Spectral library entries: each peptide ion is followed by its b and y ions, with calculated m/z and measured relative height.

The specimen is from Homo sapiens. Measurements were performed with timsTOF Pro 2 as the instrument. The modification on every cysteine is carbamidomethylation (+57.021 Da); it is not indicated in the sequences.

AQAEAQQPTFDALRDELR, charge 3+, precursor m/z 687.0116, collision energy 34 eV
271.14 / 875 (b3),
288.20 / 861 (y2),
417.25 / 653 (y3),
494.26 / 653 (y8^2),
666.85 / 806 (y11^2),
688.37 / 597 (y5),
794.91 / 778 (y13^2),
821.89 / 1000 (b15^2),
894.95 / 292 (y15^2),
930.47 / 292 (y16^2),
1332.69 / 139 (y11)

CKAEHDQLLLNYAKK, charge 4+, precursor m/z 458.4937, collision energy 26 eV
275.21 / 58 (y2),
346.24 / 287 (y3),
371.15 / 1000 (b6^2),
435.18 / 409 (b7^2),
491.72 / 427 (b8^2),
509.31 / 322 (y4),
548.27 / 409 (b9^2),
603.35 / 193 (y10^2),
604.81 / 345 (b10^2),
623.35 / 251 (y5),
736.44 / 140 (y6),
741.30 / 251 (b6),
849.52 / 58 (y7),
869.36 / 82 (b7),
1095.53 / 263 (b9)

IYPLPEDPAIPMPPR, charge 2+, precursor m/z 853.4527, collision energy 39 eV
277.15 / 386 (b2),
369.22 / 365 (y3),
374.21 / 452 (b3),
487.29 / 249 (b4),
500.26 / 259 (y4),
597.32 / 1000 (y5),
781.44 / 61 (y7),
828.41 / 117 (b7),
878.49 / 269 (y8),
993.52 / 122 (y9),
996.50 / 56 (b9),
1109.59 / 51 (b10),
1122.56 / 249 (y10),
1206.64 / 127 (b11),
1219.61 / 396 (y11),
1332.70 / 122 (y12),
1337.68 / 264 (b12),
1429.75 / 61 (y13)